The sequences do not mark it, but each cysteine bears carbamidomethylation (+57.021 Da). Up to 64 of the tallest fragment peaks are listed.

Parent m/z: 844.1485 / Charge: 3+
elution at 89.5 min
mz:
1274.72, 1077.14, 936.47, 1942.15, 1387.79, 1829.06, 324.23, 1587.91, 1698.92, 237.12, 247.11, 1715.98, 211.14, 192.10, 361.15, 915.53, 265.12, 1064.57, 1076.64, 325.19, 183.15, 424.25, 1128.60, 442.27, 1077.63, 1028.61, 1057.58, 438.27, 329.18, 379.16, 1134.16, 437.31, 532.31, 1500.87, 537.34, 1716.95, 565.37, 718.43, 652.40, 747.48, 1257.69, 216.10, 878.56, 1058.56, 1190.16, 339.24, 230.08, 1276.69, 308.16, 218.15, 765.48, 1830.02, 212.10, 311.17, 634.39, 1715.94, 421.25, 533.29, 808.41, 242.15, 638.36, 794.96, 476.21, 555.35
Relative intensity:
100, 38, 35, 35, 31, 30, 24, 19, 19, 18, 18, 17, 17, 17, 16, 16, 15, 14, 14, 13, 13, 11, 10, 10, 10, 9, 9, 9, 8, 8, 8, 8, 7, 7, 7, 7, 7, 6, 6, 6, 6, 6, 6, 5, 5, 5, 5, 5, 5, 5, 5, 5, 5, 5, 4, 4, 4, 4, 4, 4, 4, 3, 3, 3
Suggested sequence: YTNPLLIQSIIPLKGAFESNLAK
Reliability: firm
PTMs: none; Explained intensity: 71%; Backbone bonds with an ion: 15 of 22; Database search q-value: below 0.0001; Protein: PHO88 protein (SMACR_08796, A0A8S8ZDN2); Residues the ladder does not order: Y1-T2, P12-L13, G15-A16, F17-E18, S19-L21, A22-K23
Peaks accounted for: internal PL-CO 183.15, internal PL 211.14, internal NP 212.10, internal TN 216.10, y2 218.15, a2 237.12, internal IQ 242.15, b2-H2O 247.11, b2 265.12, internal IQS-H2O 311.17, internal PLL 324.23, internal NPL 325.19, internal IQS 329.18, internal PLK 339.24, b3-H2O 361.15, b3 379.16, internal PLLI 437.31, internal NPLL 438.27, internal LIQS 442.27, b4 476.21, y5 532.31, internal PLLIQS 652.40, y7 808.41, y9 936.47, y10 1064.57, y20 2+ 1076.64, y12-NH3 1257.69, y12 1274.72, y13 1387.79, y14 1500.87, y15 1587.91, y16-NH3 1698.92, y16 1715.98, y17 1829.06, y18 1942.15

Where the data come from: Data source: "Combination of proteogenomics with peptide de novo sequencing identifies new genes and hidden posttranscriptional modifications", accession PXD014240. Sample from Sordaria macrospora. Sample details: strain: R19027 (wild type); genotype: wild type; genome: PRJNA391581; material: mycelium; time: 7 days; medium: BMM liquid medium; method: trypsin digestion, pH 8. Enzyme: trypsin.